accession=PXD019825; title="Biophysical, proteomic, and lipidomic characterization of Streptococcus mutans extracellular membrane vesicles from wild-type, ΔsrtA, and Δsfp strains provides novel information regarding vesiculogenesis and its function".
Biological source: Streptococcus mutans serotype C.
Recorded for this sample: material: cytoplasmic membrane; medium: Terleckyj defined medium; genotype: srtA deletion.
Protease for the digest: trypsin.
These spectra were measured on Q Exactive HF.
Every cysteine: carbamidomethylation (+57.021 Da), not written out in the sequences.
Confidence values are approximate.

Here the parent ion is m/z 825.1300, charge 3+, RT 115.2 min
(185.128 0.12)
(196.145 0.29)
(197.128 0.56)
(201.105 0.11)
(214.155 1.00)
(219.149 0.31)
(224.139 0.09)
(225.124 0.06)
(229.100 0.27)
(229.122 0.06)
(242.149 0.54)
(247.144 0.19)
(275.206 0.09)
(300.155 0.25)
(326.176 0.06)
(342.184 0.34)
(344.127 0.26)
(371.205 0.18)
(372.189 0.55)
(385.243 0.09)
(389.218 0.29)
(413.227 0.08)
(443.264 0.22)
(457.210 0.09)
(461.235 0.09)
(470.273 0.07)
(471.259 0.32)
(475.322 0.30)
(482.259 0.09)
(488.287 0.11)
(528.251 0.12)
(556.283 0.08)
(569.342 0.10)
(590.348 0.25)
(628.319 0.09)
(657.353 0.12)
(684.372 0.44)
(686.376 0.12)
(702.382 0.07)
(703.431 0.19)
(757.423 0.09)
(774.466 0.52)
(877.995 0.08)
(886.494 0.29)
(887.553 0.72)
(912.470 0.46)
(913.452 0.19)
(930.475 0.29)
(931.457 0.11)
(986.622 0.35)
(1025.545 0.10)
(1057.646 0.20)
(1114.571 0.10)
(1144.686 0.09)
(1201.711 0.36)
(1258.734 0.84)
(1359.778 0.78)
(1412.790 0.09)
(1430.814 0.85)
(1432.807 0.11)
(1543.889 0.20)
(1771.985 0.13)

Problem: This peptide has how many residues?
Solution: Residue count: 24.

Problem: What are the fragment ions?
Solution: 275.206: y2 +KK | 475.322: y4 +SL | 590.348: y5 +D | 703.431: y6 +I | 774.466: y7 +A | 887.553: y8 +L | 986.622: y9 +V | 1057.646: y10 +A | 1144.686: y11 +S | 1201.711: y12 +G | 1258.734: y13 +G | 1359.778: y14 +T | 1430.814: y15 +A | 1543.889: y16 +L | 1771.985: y18 +PM | 886.494: y18++ | 242.149: b2 +QI | 389.218: b3 +F | 488.287: b4 +V | 702.382: b6 +VD | 930.475: b8 +PM | 1412.790: y15-H2O | 877.995: y18-NH3++ | 224.139: b2-H2O | 225.124: b2-NH3 | 371.205: b3-H2O | 372.189: b3-NH3 | 470.273: b4-H2O | 471.259: b4-NH3 | 569.342: b5-H2O | 684.372: b6-H2O | 912.470: b8-H2O | 913.452: b8-NH3 | 1025.545: b9-H2O | 214.155: a2 | 185.128: int LA | 201.105: int PM-CO | 219.149: int FV-CO | 229.100: int PM | 247.144: int FV | 300.155: int AID | 342.184: int PML | 344.127: int DPM | 457.210: int DPML | 461.235: int FVVD

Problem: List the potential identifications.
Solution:
1. QIFVVDPMLATGGSAVLAIDSLKK (confidence 99%)

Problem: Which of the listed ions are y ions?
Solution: y2, y4, y5, y6, y7, y8, y9, y10, y11, y12, y13, y14, y15, y16 and y18.

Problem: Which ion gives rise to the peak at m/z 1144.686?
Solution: The peak at m/z 1144.686 is y11: the last 11 residues (SAVLAIDSLKK), charge 1+.

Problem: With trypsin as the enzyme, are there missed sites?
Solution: Missed cleavages: 1; C-terminal to K23.

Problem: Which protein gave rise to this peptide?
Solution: Uracil phosphoribosyltransferase (upp, Q8DST6), residues 126 to 149.